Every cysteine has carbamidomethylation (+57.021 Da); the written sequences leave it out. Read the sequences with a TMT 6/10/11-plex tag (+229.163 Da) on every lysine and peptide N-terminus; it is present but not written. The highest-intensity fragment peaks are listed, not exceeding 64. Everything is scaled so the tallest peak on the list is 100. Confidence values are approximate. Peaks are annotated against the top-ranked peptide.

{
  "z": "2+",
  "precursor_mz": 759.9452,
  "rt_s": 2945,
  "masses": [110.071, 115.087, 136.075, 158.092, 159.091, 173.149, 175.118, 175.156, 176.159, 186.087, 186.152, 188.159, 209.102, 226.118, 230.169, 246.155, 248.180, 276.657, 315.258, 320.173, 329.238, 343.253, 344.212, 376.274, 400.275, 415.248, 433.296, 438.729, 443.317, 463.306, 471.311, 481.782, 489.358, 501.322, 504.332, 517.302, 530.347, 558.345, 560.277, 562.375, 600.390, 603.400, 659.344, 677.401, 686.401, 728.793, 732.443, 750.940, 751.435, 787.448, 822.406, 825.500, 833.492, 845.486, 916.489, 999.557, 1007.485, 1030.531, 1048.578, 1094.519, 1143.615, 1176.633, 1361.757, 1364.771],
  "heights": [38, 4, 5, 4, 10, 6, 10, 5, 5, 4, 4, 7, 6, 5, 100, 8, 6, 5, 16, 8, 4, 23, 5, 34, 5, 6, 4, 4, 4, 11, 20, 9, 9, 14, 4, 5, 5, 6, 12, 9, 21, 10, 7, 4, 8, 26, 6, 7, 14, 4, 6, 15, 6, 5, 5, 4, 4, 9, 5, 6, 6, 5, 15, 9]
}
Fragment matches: whole tag 230.169, a1 315.258, b1 343.253, y1 376.274, a2 443.317, b2 471.311, y2 489.358, a3 530.347, b3 558.345, y3 603.400, b4 686.401, y4 732.443, precursor-H2O++ 750.940, precursor-NH3++ 751.435, b5 787.448, y5 833.492, b6 916.489, b7 1030.531, y7 1048.578, b8 1143.615, y8 1176.633
First choice: LQSQTENLK (99%)
PTMs: only the fixed ones
Formula: C60[13C]8H117N15[15N]2O21
Precursor error: -4.0 ppm
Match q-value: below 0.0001
Order taken from the database: none

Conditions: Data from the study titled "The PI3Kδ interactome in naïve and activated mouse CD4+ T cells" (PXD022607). Sample organism: Mus musculus. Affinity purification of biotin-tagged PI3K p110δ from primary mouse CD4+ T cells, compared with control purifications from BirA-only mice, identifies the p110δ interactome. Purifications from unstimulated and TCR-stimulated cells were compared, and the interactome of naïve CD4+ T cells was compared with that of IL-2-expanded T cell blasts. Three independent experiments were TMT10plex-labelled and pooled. Streptavidin pull-down of p110δ-AviTag or control from lysates; in-gel trypsin digestion; TMT10plex labelling; high-pH reversed-phase fractionation; nLC-MS/MS on Q Exactive Plus with HCD. Experimental condition: material: CD4+ T cell blasts; extract: streptavidin affinity purification; mixed: p110δ-AviTag vs control pull-down, unstimulated vs TCR-stimulated. Proteins were cut into peptides with trypsin. The peptide ions were fragmented by HCD; the mass spectrometer was Q Exactive Plus.